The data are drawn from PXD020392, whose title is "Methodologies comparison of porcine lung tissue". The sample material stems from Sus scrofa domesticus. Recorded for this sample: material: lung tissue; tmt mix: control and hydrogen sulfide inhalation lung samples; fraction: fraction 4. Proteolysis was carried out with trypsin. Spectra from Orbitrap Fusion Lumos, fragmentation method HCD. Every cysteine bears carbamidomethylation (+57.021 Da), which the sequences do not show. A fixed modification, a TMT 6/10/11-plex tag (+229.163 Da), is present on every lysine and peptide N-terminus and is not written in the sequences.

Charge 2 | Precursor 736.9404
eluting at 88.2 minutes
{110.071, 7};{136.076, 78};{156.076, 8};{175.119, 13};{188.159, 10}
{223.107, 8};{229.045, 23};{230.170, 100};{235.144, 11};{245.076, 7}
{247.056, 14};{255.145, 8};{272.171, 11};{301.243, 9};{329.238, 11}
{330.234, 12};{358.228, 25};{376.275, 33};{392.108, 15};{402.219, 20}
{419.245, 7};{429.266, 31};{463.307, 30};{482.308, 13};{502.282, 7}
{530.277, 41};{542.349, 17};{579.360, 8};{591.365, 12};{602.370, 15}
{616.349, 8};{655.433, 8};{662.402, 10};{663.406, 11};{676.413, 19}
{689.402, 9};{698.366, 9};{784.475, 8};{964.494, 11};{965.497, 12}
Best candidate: QAILESPEK
Conf.: 99%
Mods: only the fixed ones
Formula: C60[13C]8H115N13[15N]2O20
Cleavages seen: 7 of 8
Precursor neutral mass: 1471.866 Da
Order not shown by the fragments: P7-E8
Peak identities: 230.170: tag ion; 330.234: a1; 358.228: b1; 376.275: y1; 429.266: b2; 542.349: b3; 602.370: y3; 655.433: b4; 689.402: y4; 784.475: b5